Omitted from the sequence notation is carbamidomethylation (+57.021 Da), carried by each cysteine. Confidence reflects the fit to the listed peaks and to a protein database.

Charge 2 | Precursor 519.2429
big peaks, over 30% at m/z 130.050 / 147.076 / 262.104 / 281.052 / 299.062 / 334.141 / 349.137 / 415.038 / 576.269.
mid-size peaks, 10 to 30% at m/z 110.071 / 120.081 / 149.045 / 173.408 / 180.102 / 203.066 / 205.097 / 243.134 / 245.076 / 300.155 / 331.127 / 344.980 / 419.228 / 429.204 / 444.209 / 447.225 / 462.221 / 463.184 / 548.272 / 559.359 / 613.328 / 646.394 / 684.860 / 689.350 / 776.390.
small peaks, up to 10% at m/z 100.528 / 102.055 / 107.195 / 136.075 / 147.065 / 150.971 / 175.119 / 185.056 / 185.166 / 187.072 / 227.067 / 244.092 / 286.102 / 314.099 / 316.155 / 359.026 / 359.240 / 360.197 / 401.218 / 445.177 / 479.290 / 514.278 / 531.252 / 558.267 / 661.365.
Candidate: FGEIELSDQ
Reliability: confident, 99%
Lower-ranked matches: -
PTMs: none
Calculated mass: 1036.4713 Da
Intensity explained: 57%
Cleavages seen: 7 of 8
Protein: Prolyl tripeptidyl peptidase (ptpA2, A0A0D8FVB9)
Location: 527-535
Taxon: Ferrimicrobium acidiphilum
Observed mass: 1036.471 Da
Labelled peaks:
147.076 y1
262.104 y2
349.137 y3
462.221 y4
205.097 b2
334.141 b3
447.225 b4
576.269 b5
689.350 b6
776.390 b7
130.050 y1-NH3
244.092 y2-H2O
245.076 y2-NH3
331.127 y3-H2O
444.209 y4-H2O
419.228 a4
548.272 a5
185.056 internal-SD-H2O
187.072 internal-GE
203.066 internal-SD
243.134 internal-EI
300.155 internal-GEI
102.055 immonium E
120.081 immonium F

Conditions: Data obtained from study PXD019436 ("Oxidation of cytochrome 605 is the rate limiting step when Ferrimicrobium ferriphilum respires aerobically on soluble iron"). The biological material was derived from Ferrimicrobium acidiphilum DSM 19497. Digestion was done with trypsin. For these measurements the instrument was Orbitrap Fusion and fragmentation was done by HCD.